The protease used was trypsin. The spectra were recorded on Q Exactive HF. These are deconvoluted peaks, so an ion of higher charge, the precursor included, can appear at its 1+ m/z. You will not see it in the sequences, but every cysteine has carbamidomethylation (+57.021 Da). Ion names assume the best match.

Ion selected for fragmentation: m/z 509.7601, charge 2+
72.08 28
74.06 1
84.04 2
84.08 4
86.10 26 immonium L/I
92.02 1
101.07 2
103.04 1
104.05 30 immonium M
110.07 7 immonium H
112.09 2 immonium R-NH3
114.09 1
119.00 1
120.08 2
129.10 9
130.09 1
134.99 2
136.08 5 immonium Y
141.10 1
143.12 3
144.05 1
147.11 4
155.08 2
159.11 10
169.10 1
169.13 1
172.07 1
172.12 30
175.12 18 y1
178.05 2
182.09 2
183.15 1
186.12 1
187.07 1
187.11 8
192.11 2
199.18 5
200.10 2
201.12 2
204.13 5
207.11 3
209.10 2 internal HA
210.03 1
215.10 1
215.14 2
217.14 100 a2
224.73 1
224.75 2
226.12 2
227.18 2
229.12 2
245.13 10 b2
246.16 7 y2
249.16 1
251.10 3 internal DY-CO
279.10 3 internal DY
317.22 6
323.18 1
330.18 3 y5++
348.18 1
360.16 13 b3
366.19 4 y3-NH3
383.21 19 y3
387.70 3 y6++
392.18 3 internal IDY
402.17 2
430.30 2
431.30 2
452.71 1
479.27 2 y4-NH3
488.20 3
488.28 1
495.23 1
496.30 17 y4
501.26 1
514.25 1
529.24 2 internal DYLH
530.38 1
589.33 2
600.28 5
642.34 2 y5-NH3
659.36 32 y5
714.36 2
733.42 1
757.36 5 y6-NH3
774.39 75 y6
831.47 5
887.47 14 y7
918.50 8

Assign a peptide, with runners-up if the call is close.
MIDYLHAR
Assignment confidence: near certain, 99%
Not ruled out: nothing close

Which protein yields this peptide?
CTP synthase 1 (URA7, P28274, Saccharomyces cerevisiae), residues 260 to 267.

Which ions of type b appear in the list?
b2 and b3.

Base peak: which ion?
That's a2 at m/z 217.14, in other words the first 2 residues (MI), charge 1+, minus CO.

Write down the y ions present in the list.
y1, y2, y3, y4, y5, y6 and y7.